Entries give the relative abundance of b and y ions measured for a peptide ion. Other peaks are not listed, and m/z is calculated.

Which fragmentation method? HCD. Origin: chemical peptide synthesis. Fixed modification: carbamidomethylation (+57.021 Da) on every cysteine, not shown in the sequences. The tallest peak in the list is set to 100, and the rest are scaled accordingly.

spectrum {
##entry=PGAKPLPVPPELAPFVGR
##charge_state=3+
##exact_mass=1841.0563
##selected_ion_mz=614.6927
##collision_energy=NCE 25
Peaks
- 155.08 (1) <b2+>
- 175.12 (1) <y1+>
- 226.12 (1) <b3+>
- 288.17 (3) <y5++>
- 323.69 (1) <y6++>
- 331.21 (3) <b7++>
- 331.21 (3) <y3+>
- 354.21 (3) <b4+>
- 380.23 (2) <y7++>
- 380.74 (7) <b8++>
- 429.27 (9) <b9++>
- 477.79 (1) <b10++>
- 478.28 (1) <y4+>
- 493.28 (4) <y9++>
- 541.80 (100) <y10++>
- 542.31 (54) <b11++>
- 564.35 (2) <b6+>
- 575.33 (8) <y5+>
- 598.86 (3) <b12++>
- 634.37 (5) <b13++>
- 646.37 (3) <y6+>
- 661.40 (2) <b7+>
- 759.45 (2) <y7+>
- 760.47 (33) <b8+>
- 873.01 (1) <y17++>
- 888.49 (1) <y8+>
- 985.55 (10) <y9+>
- 1082.60 (4) <y10+>
}

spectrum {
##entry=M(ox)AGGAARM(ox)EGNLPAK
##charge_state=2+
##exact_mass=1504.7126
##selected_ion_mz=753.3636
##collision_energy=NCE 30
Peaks
- 147.11 (18) <y1+>
- 218.15 (5) <y2+>
- 219.08 (3) <b2+>
- 315.20 (100) <y3+>
- 428.29 (10) <y4+>
- 539.72 (19) <b11++>
- 596.27 (14) <b12++>
- 599.35 (3) <y6+>
- 644.33 (8) <y13++>
- 679.85 (3) <y14++>
- 907.38 (3) <b9+>
- 1078.44 (10) <b11+>
- 1191.52 (39) <b12+>
- 1287.65 (3) <y13+>
}

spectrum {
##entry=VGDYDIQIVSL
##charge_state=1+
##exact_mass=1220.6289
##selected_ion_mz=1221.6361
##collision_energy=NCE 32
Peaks
- 219.13 (8) <y2+>
- 272.12 (33) <b3+>
- 318.20 (3) <y3+>
- 435.19 (14) <b4+>
- 550.21 (100) <b5+>
- 559.34 (3) <y5+>
- 663.30 (45) <b6+>
- 791.36 (63) <b7+>
- 904.44 (26) <b8+>
- 1003.51 (4) <b9+>
}